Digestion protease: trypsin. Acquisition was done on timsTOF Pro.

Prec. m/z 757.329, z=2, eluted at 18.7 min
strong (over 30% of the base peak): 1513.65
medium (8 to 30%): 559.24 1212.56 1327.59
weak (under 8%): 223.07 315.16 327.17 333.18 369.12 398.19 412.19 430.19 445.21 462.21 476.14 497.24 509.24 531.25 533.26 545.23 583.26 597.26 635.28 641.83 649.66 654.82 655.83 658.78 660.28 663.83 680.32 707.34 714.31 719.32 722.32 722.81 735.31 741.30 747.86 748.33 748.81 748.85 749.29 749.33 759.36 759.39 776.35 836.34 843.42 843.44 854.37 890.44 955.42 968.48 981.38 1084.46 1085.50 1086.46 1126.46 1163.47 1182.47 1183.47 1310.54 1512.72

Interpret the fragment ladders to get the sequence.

Precursor m/z 757.329 at 2+ works out to 1512.643 Da neutral mass.

y series, reading in from the C-terminus, initial value water plus a proton (19.018):
y 333.18: +314.16 = a gap that could be K + W
y 462.21: +129.03 = E
y 533.26: +71.05 = A
y 680.32: +147.06 = F
y 854.37: +174.05 = C(+71.04)
y 955.42: +101.05 = T
y 1084.46: +129.04 = E
y 1212.56: +128.10 = K
y 1327.59: +115.03 = D
Step from the last y ion to MH+: 186.06 = a gap that could be W, or A + D, or E + G

The b ladder begins at 1.007 (a proton) and is read from the N-terminus:
b 430.19: +429.18 = a stretch that the mass alone does not identify
b 559.24: +129.05 = E
b 660.28: +101.04 = T

Together the steps give [186.06 Da]DKETC[Propionamide]FAE[314.16 Da], with each open stretch written as its mass.

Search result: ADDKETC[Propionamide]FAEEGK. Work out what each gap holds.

Gap 186.06 -> AD (186.064)
Gap 314.16 -> EGK (314.159)
The peptide's calculated mass is 1512.640 Da.

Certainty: 0.99
Assignments:
y3 +EGK 333.18
y4 +E 462.21
y5 +A 533.26
y6 +F 680.32
y7 +C[Propionamide] 854.37
y8 +T 955.42
y9 +E 1084.46
y10 +K 1212.56
y11 +D 1327.59
b4 430.19
b5 +E 559.24
b6 +T 660.28
b11 1310.54
y3-18 315.16
b4-18 412.19
b10-18 1163.47
a5 531.25
prec-18^2 748.33
prec-17^2 748.81
prec 1513.65